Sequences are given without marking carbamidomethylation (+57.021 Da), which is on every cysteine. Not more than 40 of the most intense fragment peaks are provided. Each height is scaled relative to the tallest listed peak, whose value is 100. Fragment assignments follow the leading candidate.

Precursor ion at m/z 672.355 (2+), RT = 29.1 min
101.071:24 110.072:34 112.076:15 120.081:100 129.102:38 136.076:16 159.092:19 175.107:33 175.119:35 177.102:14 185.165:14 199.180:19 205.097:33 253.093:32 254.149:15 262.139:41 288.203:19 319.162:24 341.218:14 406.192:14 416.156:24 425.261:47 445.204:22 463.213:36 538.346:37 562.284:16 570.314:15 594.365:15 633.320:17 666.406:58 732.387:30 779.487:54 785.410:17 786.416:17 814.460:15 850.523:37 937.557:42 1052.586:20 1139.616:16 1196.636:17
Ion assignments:
* 120.081 = imm F
* 666.406 = y5
* 779.487 = y6
* 425.261 = y3
* 937.557 = y8
* 850.523 = y7
* 538.346 = y4
* 175.119 = y1
* 110.072 = imm H
* 205.097 = b2
* 101.071 = imm Q
* 1052.586 = y9
* 288.203 = y2
* 1196.636 = y11
* 1139.616 = y10
* 570.314 = y10++
* 177.102 = a2
First choice: FGSDSALQIHLR
Reliability: very high
Modifications: none
Chemical formula: C59H94N18O18
Theoretical neutral mass: 1342.6993 Da
Matched intensity: 54%
Bond coverage: 11 of 11
Measured neutral mass: 1342.695 Da
Residues whose order the peaks leave open: none

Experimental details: Biological source: Homo sapiens. The sample: run type: fraction series; strain: Hep3B; material: cells; health: hepatocellular carcinoma; method: Q Exactive, data-dependent LC-MS/MS; fraction: fraction 10. Precursor fragmentation: HCD.